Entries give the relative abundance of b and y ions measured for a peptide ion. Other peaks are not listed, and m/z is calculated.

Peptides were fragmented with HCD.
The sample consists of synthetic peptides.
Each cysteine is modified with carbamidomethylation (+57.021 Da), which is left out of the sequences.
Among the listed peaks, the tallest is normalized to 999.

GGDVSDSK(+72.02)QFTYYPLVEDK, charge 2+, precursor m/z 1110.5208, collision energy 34
147.113 188 y(1)
230.077 278 b(3)
262.140 208 y(2)
391.182 252 y(3)
490.251 267 y(4)
603.335 96 y(5)
700.388 999 y(6)
863.451 257 y(7)
1026.514 143 y(8)
1127.562 185 y(9)
1274.630 193 y(10)

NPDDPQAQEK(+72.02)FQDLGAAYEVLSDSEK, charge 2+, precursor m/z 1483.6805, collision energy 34
147.113 124 y(1)
212.103 182 b(2)
276.155 132 y(2)
363.187 492 y(3)
442.157 443 b(4)
478.214 275 y(4)
539.210 92 b(5)
565.246 999 y(5)
667.268 78 b(6)
678.330 763 y(6)
738.305 117 b(7)
777.399 468 y(7)
866.364 69 b(8)
906.441 347 y(8)
995.406 90 b(9)
1069.505 415 y(9)
1140.542 373 y(10)
1211.579 173 y(11)
1268.600 489 y(12)
1381.685 248 y(13)
1496.712 129 y(14)
1624.770 117 y(15)

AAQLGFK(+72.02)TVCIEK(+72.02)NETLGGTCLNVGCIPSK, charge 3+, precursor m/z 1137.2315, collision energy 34
147.113 422 y(1)
234.145 290 y(2)
271.140 204 b(3)
331.198 999 y(3)
588.314 257 b(6)
788.430 313 b(7)

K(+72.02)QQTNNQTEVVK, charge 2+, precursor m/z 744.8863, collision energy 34
147.113 919 y(1)
246.181 265 y(2)
329.182 999 b(2)
345.250 298 y(3)
931.484 321 y(8)
1032.532 650 y(9)
1160.591 881 y(10)